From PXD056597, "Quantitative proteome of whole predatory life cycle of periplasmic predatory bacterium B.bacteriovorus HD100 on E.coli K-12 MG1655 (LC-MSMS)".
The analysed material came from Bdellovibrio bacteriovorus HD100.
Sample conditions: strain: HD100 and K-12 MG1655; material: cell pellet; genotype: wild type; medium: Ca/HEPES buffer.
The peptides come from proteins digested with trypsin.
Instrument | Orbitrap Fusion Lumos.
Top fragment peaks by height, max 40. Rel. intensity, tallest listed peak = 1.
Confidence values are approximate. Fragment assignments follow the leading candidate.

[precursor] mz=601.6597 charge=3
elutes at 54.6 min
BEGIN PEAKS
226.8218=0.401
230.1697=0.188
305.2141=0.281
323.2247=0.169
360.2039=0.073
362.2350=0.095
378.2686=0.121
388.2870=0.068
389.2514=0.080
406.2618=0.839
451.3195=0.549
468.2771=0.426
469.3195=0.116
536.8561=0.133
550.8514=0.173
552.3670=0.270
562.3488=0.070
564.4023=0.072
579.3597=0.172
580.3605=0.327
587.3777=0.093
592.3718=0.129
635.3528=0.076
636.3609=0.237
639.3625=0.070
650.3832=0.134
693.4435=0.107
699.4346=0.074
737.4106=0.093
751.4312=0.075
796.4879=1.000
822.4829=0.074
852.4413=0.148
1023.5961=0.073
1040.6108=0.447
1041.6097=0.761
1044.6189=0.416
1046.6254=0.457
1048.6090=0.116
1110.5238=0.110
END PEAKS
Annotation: 451.3195 = y1 | 580.3605 = y2 | 693.4435 = y3 | 822.4829 = y4 | 468.2771 = b1 | 636.3609 = b3 | 737.4106 = b4 | 852.4413 = b5 | 1110.5238 = b7 | 562.3488 = y2-H2O | 305.2141 = tag ion
What it could be: {"[TMTpro]-YPATDEEIEK[TMTpro]": "near certain, 99%"}
Modified residues: a TMTpro tag on the N-terminus and a TMTpro tag on K10 | Calculated monoisotopic mass: 1801.9595 Da | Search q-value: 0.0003 | Protein: Queuine tRNA-ribosyltransferase (tgt, Q6MKZ0) | Residues: 163-172 | Species: Bdellovibrio bacteriovorus